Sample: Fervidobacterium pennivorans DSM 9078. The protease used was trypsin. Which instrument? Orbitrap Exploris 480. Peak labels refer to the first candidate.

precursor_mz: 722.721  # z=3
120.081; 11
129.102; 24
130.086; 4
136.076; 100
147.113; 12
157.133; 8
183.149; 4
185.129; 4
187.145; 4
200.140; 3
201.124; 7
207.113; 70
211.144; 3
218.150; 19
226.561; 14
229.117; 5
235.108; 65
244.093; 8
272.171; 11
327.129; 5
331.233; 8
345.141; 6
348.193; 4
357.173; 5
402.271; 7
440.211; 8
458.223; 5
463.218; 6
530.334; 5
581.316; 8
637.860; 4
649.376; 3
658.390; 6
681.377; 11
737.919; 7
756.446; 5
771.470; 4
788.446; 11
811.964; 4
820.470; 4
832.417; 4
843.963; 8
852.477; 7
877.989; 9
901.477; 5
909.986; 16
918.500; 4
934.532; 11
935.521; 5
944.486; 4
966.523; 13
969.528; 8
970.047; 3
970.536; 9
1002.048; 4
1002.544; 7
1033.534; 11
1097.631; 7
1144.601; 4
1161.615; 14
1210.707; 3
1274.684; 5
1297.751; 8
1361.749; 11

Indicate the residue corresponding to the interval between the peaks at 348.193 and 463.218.
gap=115.025; residue=aspartate (D); residue mass=115.027

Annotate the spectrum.
129.102 -> y1-18, 130.086 -> y1-17, 136.076 -> immonium Y, 147.113 -> y1, 157.133 -> internal AL-28, 185.129 -> internal AL, 200.140 -> y2-18, 201.124 -> y2-17, 207.113 -> a2, 218.150 -> y2, 229.117 -> internal LD, 235.108 -> b2, 244.093 -> internal DQ, 327.129 -> internal DQT-18, 331.233 -> y3, 345.141 -> internal DQT, 348.193 -> b3, 402.271 -> y4, 458.223 -> internal LDQT, 463.218 -> b4, 530.334 -> y5, 581.316 -> y10^2+, 637.860 -> y11^2+, 649.376 -> y12-64^2+, 658.390 -> y6, 681.377 -> y12^2+, 737.919 -> y13^2+, 756.446 -> y14-64^2+, 771.470 -> y7, 788.446 -> y14^2+, 820.470 -> y15-64^2+, 843.963 -> y15-17^2+, 852.477 -> y15^2+, 877.989 -> y16-64^2+, 901.477 -> y8-17, 909.986 -> y16^2+, 918.500 -> y8, 934.532 -> y17-64^2+, 966.523 -> y17^2+, 970.047 -> y18-64^2+, 1002.048 -> y18^2+, 1002.544 -> y18^2+ isotope, 1033.534 -> y9, 1097.631 -> y10-64, 1144.601 -> y10-17, 1161.615 -> y10, 1210.707 -> y11-64, 1297.751 -> y12-64, 1361.749 -> y12

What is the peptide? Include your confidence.
1) YALDQTISIKDM(ox)IQQAIAK, probability 99%

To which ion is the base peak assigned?
The ion observed at m/z 136.076 is immonium Y. It represents the immonium ion of tyrosine.

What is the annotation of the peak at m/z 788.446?
The peak at m/z 788.446 comes from y14^2+, that is, the last 14 residues (TISIKDMIQQAIAK), charge 2+.

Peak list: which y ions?
y1, y2, y3, y4, y5, y6, y7, y8, y9, y10, y11, y12, y13, y14, y15, y16, y17 and y18.